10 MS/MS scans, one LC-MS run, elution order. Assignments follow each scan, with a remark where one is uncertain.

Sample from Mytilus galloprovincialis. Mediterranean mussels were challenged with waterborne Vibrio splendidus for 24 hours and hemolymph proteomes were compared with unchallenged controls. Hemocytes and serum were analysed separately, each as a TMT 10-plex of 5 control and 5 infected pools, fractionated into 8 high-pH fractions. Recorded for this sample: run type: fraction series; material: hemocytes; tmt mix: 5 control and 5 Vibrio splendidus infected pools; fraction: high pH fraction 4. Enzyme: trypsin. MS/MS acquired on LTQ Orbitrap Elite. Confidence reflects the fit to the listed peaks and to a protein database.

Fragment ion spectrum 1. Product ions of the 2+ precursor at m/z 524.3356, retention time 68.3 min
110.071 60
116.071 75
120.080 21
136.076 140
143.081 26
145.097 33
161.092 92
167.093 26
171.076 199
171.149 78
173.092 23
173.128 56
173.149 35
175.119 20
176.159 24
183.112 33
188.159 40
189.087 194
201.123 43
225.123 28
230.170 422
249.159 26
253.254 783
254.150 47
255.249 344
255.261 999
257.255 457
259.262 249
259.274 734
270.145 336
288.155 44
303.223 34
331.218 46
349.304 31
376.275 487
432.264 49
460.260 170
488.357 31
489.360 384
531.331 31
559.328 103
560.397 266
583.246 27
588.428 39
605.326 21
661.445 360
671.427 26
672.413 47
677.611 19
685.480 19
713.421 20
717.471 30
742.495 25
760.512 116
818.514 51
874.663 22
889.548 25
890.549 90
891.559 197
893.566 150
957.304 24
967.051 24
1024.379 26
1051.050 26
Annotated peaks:
161.092 → a_2
171.076 → b_2-H2O
189.087 → b_2
230.170 → intact tag
270.145 → b_3-H2O
288.155 → b_3
376.275 → y_1
489.360 → y_2
560.397 → y_3
661.445 → y_4
760.512 → y_5
First choice: STVVTAIK(+229.16), confident
PTMs: a TMT 6/10/11-plex tag on K8 | Theoretical neutral mass: 1046.6539 Da

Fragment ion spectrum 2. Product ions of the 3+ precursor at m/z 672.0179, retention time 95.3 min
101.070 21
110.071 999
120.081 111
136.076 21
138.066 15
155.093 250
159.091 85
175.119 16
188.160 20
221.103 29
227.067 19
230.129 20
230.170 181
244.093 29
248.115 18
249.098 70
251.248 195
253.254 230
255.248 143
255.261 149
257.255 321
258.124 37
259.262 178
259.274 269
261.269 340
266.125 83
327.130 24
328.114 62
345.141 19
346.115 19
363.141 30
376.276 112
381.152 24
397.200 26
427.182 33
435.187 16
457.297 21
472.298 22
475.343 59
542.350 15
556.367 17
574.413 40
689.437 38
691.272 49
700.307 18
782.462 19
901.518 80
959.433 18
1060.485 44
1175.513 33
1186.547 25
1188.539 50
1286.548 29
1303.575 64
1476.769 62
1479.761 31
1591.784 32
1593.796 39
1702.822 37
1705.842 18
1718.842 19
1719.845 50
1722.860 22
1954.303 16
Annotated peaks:
101.070 → imm. Q
110.071 → imm. H
120.081 → imm. F
159.091 → imm. W
230.170 → intact tag
248.115 → b_2-H2O
249.098 → b_2-NH3
266.125 → b_2
327.130 → internal-QDT-H2O
328.114 → internal-PDD
345.141 → internal-QDT
363.141 → b_3-H2O
376.276 → y_1
381.152 → b_3
427.182 → internal-PDDV
435.187 → b_7-NH3 2+
475.343 → y_2
574.413 → y_3
689.437 → y_4
700.307 → b_6
901.518 → y_6
First choice: HQDTFAWARPDDVVK(+229.16), confident
PTMs: a TMT 6/10/11-plex tag on K15 | Theoretical neutral mass: 2013.0271 Da

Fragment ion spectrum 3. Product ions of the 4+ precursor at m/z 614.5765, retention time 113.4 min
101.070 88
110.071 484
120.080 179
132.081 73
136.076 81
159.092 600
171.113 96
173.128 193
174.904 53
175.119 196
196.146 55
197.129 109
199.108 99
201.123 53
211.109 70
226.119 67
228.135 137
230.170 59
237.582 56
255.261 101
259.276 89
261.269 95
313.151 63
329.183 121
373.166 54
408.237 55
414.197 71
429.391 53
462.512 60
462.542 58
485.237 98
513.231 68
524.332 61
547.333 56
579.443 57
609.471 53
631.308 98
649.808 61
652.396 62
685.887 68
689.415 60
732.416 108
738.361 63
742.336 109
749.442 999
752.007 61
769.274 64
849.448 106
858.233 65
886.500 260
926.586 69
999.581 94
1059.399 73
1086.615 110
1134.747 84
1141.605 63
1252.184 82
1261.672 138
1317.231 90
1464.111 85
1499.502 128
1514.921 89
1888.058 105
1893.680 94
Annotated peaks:
101.070 → imm. Q
110.071 → imm. H
159.092 → imm. W
171.113 → a_2
173.128 → internal-TV-CO
175.119 → y_1
199.108 → b_2
201.123 → internal-TV
226.119 → internal-PQ
228.135 → internal-VQ
313.151 → internal-PTN
329.183 → internal-TVQ
408.237 → y_3-NH3
414.197 → b_4
485.237 → b_5
513.231 → internal-PTNAE
524.332 → y_4
652.396 → y_5
732.416 → y_6-NH3
742.336 → b_7
749.442 → y_6
886.500 → y_7
999.581 → y_8
1086.615 → y_9
First choice: TPTNAEQWTVQLSIHPQVHLR, confident
PTMs: none | Theoretical neutral mass: 2454.2768 Da

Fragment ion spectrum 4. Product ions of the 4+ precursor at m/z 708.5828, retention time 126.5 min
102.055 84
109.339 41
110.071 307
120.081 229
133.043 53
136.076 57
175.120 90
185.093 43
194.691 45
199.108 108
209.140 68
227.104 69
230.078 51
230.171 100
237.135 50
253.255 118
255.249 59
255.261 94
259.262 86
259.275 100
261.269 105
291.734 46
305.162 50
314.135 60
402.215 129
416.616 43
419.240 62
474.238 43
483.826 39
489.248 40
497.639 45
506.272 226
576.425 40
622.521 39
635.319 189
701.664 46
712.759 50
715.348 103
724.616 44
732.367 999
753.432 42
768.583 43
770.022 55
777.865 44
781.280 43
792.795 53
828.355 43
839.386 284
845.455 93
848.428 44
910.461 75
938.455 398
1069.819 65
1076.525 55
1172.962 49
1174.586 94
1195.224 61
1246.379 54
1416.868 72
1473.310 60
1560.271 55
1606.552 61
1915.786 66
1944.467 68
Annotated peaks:
102.055 → imm. E
110.071 → imm. H
120.081 → imm. F
133.043 → imm. C(cam)
175.120 → y_1
185.093 → internal-SP
199.108 → internal-PE-CO
209.140 → internal-VH-CO
227.104 → internal-PE
230.078 → internal-ND
230.171 → intact tag
237.135 → internal-VH
305.162 → y_2-NH3
314.135 → internal-PES
402.215 → y_3-NH3
419.240 → y_3
474.238 → b_2
489.248 → y_4-NH3
506.272 → y_4
635.319 → y_5
715.348 → y_6-NH3
732.367 → y_6
839.386 → b_6
845.455 → y_7
910.461 → a_7
938.455 → b_7
1174.586 → b_9
First choice: (+229.16)-EN(+0.98)GGHNVHVFFNDC(+57.02)EIPESPFR, fairly confident
PTMs: a TMT 6/10/11-plex tag on the N-terminus, deamidation on N2 and carbamidomethylation on C14 | Theoretical neutral mass: 2830.2972 Da

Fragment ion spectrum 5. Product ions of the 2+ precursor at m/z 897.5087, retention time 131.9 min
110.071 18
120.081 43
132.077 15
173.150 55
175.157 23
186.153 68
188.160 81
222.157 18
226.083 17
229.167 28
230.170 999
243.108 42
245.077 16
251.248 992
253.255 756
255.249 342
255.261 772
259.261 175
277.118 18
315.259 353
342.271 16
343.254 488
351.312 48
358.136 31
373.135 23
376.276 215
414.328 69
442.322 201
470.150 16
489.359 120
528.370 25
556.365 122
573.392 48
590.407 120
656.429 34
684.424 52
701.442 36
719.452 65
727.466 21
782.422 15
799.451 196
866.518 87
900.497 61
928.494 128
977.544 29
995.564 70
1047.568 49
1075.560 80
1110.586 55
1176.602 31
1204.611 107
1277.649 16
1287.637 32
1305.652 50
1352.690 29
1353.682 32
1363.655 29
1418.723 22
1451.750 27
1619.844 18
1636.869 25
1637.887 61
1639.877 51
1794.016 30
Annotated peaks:
120.081 → imm. F
230.170 → intact tag
315.259 → a_1
343.254 → b_1
358.136 → internal-NQD
373.135 → internal-QDE
376.276 → y_1
414.328 → a_2
442.322 → b_2
489.359 → y_2
528.370 → a_3
556.365 → b_3
590.407 → y_3
656.429 → a_4
684.424 → b_4
701.442 → y_4-H2O
719.452 → y_4
782.422 → b_5-NH3
799.451 → b_5
866.518 → y_5
900.497 → a_6
928.494 → b_6
977.544 → y_6-H2O
995.564 → y_6
1047.568 → a_7
1075.560 → b_7
1110.586 → y_7
1176.602 → a_8
1204.611 → b_8
1277.649 → a_9
1287.637 → b_9-H2O
1305.652 → b_9
1352.690 → y_9
1353.682 → y_9 M+1
1418.723 → b_10
1451.750 → y_10
1794.016 → prec
First choice: (+229.16)-LVNQDEFETLK(+229.16), leaning

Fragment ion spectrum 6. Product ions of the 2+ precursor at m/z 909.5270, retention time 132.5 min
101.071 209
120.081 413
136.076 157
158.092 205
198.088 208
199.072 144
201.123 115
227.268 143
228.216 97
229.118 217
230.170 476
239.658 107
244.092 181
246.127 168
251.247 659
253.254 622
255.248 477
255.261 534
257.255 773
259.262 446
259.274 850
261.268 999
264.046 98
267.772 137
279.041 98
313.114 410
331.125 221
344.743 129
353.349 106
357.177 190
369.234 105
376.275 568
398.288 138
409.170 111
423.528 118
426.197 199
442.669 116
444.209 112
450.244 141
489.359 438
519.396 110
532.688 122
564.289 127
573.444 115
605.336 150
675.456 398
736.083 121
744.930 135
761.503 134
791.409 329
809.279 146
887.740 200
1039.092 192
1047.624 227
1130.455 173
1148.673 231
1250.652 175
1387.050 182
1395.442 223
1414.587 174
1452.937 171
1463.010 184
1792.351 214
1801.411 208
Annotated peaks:
101.071 → imm. Q
201.123 → a_2
229.118 → b_2
230.170 → intact tag
357.177 → b_3
376.275 → y_1
426.197 → b_4-H2O
444.209 → b_4
489.359 → y_2
675.456 → y_4
1047.624 → y_8
1148.673 → y_9
First choice: IDQSILTGESVSVIK(+229.16), confident
PTMs: a TMT 6/10/11-plex tag on K15 | Theoretical neutral mass: 1817.0349 Da

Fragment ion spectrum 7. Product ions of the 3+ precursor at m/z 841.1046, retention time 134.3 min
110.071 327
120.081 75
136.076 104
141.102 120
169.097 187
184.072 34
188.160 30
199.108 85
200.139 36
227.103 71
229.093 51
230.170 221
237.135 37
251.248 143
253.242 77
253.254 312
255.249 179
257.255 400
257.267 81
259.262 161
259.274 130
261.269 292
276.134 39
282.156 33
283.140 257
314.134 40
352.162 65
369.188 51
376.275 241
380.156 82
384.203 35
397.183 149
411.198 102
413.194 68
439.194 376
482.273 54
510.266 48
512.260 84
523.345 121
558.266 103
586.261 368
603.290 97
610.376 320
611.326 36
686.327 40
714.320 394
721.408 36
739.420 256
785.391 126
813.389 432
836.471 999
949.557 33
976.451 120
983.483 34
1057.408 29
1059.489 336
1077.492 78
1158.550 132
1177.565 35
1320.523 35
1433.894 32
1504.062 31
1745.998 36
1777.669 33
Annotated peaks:
110.071 → imm. H
120.081 → imm. F
136.076 → imm. Y
141.102 → internal-PA-CO
169.097 → internal-PA
199.108 → internal-PE-CO
227.103 → internal-PE
229.093 → internal-NN
230.170 → intact tag
237.135 → internal-VH
276.134 → internal-FQ
283.140 → internal-PAN
314.134 → internal-PES
352.162 → internal-DVH
376.275 → y_1
384.203 → internal-VHF
397.183 → internal-PANN
411.198 → a_4
413.194 → internal-HFQ
439.194 → b_4
510.266 → internal-PANNL
512.260 → internal-VHFQ
523.345 → y_2
558.266 → a_5
586.261 → b_5
610.376 → y_3
686.327 → a_6
714.320 → b_6
721.408 → y_4-H2O
739.420 → y_4
785.391 → a_7
813.389 → b_7
836.471 → y_5
949.557 → y_6
976.451 → b_8
1059.489 → b_9-H2O
1077.492 → b_9
1158.550 → b_10-H2O
First choice: SDVHFQVYTVPANNLPESFK(+229.16), confident
PTMs: a TMT 6/10/11-plex tag on K20 | Theoretical neutral mass: 2520.2852 Da

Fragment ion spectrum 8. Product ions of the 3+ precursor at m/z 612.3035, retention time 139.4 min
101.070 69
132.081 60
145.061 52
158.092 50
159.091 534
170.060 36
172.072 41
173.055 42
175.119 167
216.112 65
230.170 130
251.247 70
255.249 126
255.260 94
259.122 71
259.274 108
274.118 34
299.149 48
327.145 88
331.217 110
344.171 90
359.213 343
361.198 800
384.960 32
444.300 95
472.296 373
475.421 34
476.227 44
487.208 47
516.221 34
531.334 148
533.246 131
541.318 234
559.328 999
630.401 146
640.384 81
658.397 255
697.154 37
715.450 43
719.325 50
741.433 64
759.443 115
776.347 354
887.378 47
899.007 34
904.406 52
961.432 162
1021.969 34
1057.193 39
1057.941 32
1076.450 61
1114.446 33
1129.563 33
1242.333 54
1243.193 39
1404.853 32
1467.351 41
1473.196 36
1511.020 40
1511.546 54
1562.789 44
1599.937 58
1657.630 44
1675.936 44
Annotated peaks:
101.070 → imm. Q
145.061 → internal-N(+0.98)G-CO
158.092 → y_1-NH3
159.091 → imm. W
173.055 → internal-N(+0.98)G
175.119 → y_1
230.170 → intact tag
331.217 → a_1
344.171 → y_2-NH3
359.213 → b_1
361.198 → y_2
444.300 → a_2
472.296 → b_2
476.227 → y_3
516.221 → y_4-NH3
531.334 → a_3
533.246 → y_4
541.318 → b_3-H2O
559.328 → b_3
630.401 → a_4
640.384 → b_4-H2O
658.397 → b_4
719.325 → y_5
741.433 → b_5-H2O
759.443 → b_5
776.347 → y_6
887.378 → y_7-NH3
904.406 → y_7
961.432 → y_8
1076.450 → y_9
First choice: (+229.16)-ELSVTN(+0.98)GQGWGDWR, fairly confident
PTMs: a TMT 6/10/11-plex tag on the N-terminus and deamidation on N6 | Theoretical neutral mass: 1833.8849 Da

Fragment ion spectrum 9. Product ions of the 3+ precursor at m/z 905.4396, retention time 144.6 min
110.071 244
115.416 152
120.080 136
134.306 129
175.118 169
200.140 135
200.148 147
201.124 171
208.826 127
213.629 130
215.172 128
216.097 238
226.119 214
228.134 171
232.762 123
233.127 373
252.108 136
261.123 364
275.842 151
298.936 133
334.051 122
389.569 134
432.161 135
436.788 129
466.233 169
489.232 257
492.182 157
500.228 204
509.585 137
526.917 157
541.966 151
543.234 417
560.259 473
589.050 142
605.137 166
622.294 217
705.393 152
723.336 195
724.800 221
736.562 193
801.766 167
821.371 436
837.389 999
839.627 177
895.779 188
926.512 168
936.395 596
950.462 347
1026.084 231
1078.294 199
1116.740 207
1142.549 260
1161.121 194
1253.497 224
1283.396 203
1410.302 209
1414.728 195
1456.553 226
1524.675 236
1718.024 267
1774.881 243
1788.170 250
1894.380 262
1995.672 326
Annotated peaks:
110.071 → imm. H
120.080 → imm. F
175.118 → y_1
216.097 → b_2
489.232 → internal-PYID
543.234 → y_4-NH3
560.259 → y_4
723.336 → b_6
821.371 → y_6
837.389 → b_7
936.395 → y_7
950.462 → b_8
First choice: NTLQEHNIPYIDINLDNFPQC(+57.02)R, fairly confident
PTMs: carbamidomethylation on C21 | Theoretical neutral mass: 2713.2918 Da

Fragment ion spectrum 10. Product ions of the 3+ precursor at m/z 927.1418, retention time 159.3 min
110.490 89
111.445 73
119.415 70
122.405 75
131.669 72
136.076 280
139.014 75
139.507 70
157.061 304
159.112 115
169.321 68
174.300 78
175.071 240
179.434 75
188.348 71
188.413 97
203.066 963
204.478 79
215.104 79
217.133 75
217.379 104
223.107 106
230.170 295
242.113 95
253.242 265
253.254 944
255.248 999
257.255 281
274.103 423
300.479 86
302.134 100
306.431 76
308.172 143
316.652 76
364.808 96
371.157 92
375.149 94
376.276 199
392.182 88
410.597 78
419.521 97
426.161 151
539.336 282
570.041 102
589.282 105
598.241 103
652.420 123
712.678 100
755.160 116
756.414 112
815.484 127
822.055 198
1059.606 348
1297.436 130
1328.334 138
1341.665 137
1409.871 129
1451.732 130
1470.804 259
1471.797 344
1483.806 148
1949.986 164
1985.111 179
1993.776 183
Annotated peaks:
136.076 → imm. Y
175.071 → a_2
203.066 → b_2
230.170 → intact tag
274.103 → b_3
302.134 → internal-SVD
375.149 → b_4
376.276 → y_1
392.182 → internal-YID
539.336 → y_2
652.420 → y_3
815.484 → y_4
1059.606 → y_6
First choice: SDATSVDSYIDLPAREPFYLYK(+229.16), fairly confident
PTMs: a TMT 6/10/11-plex tag on K22 | Theoretical neutral mass: 2778.3955 Da